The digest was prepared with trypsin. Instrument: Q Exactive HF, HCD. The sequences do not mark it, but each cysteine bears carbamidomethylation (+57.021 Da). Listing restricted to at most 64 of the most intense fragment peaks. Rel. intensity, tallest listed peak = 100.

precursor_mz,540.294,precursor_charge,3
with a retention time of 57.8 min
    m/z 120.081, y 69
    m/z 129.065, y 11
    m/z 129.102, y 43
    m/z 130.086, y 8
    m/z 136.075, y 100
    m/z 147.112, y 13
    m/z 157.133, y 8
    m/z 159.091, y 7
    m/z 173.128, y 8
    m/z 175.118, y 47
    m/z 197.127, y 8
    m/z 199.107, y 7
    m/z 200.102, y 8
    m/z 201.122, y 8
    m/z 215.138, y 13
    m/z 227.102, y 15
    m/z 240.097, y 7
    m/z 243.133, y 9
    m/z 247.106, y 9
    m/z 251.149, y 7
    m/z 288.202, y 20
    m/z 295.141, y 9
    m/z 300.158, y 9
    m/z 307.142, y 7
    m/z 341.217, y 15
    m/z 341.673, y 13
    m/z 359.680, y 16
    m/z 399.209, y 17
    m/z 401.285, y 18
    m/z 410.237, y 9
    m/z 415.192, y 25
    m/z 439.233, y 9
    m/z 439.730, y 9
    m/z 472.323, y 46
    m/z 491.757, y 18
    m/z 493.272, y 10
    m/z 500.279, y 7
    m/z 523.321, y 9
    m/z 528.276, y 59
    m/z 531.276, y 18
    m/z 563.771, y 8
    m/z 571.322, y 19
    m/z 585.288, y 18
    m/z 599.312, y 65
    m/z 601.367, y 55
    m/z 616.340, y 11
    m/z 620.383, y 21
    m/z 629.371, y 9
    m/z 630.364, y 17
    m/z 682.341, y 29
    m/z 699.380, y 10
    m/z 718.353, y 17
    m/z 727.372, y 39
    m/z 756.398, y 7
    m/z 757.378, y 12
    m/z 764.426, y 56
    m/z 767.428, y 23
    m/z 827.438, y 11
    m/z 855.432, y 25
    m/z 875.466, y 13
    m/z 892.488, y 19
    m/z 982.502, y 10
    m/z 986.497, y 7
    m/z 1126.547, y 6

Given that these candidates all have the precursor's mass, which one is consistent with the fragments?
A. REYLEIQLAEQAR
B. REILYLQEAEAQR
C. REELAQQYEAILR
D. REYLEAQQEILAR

Best fit: C

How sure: 0.99
Peaks accounted for: 136.075 -> Y immonium, 175.118 -> y1, 200.102 -> int(AQ), 215.138 -> int(EL-CO), 243.133 -> int(EL), 288.202 -> y2, 300.158 -> b5++, 401.285 -> y3, 415.192 -> b3, 472.323 -> y4, 500.279 -> a4, 528.276 -> b4, 571.322 -> a5, 599.312 -> b5, 601.367 -> y5, 699.380 -> a6, 727.372 -> b6, 764.426 -> y6, 827.438 -> a7, 855.432 -> b7, 875.466 -> y7-NH3, 892.488 -> y7